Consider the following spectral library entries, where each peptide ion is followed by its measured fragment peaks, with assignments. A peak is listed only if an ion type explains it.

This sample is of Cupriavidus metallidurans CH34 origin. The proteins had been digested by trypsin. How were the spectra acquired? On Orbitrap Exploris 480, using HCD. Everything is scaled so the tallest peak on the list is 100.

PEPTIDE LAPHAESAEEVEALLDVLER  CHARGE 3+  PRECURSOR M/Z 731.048
```text
> 157.134   34.3 "a_2"
> 159.076   15.9 "int(SA)"
> 169.098   12.8 "int(AP)"
> 173.092   11.8 "int(AE-28)"
> 175.119   73.1 "y_1"
> 185.128   22.6 "b_2"
> 201.087   19.0 "int(AE)"
> 201.123   39.7 "int(EV-28)"
> 229.119   37.8 "int(EV)"
> 286.150   10.6 "y_2-18"
> 304.161   14.1 "y_2"
> 328.188   13.0 "int(LDV)"
> 490.276   14.7 "b_5"
> 499.288   12.1 "y_4-17"
> 516.318   47.2 "y_4"
> 518.235   51.6 "b_10(2+)"
> 567.776   17.7 "b_11(2+)"
> 619.317   15.0 "b_6"
> 631.346   74.2 "y_5"
> 744.429   100.0 "y_6"
> 777.390   17.1 "b_8"
> 778.405   16.1 "y_14-17(2+)"
> 857.508   50.4 "y_7"
> 906.435   32.4 "b_9"
> 928.554   67.2 "y_8"
> 1035.475   86.3 "b_10"
> 1057.586   32.9 "y_9"
> 1134.544   19.0 "b_11"
> 1334.631   12.0 "b_13"
```
Estimated probability: 99%

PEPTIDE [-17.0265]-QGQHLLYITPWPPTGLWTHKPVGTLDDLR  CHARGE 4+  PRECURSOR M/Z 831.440
```text
> 256.144   33.1 "int(PW-28)"
> 266.160   6.5 "int(HK)"
> 284.139   25.7 "int(PW)"
> 288.203   73.4 "y_2"
> 403.228   12.9 "y_3"
> 406.182   7.9 "a_4"
> 434.178   18.5 "b_4"
> 466.267   7.1 "int(PPTGL)"
> 493.271   10.1 "y_9(2+)"
> 519.269   21.8 "b_9(2+)"
> 547.262   44.3 "b_5"
> 557.317   4.9 "y_10(2+)"
> 632.347   5.3 "a_6"
> 652.347   8.8 "int(PPTGLW)"
> 660.346   63.9 "b_6"
> 668.362   21.8 "y_18(3+)"
> 789.410   17.5 "y_7"
> 795.410   8.3 "a_7"
> 823.410   68.1 "b_7"
> 854.461   5.1 "y_15(2+)"
> 888.482   7.7 "y_8"
> 904.985   5.8 "y_16(2+)"
> 905.482   7.0 "y_16(2+) iso1"
> 936.494   40.3 "b_8"
> 944.501   6.5 "y_17-18(2+)"
> 953.512   29.4 "y_17(2+)"
> 985.529   82.8 "y_9"
> 993.030   5.4 "y_18-18(2+)"
> 993.529   20.0 "y_18-17(2+)"
> 1002.040   100.0 "y_18(2+)"
> 1019.533   63.1 "b_9-18"
> 1037.542   25.4 "b_9"
> 1113.629   12.8 "y_10"
> 1143.599   4.8 "y_20(2+)"
> 1144.092   8.0 "y_20(2+) iso1"
> 1250.681   11.3 "y_11"
> 1292.670   5.3 "a_11"
> 1320.684   6.8 "b_11"
> 1351.726   10.6 "y_12"
```
Estimated probability: 99%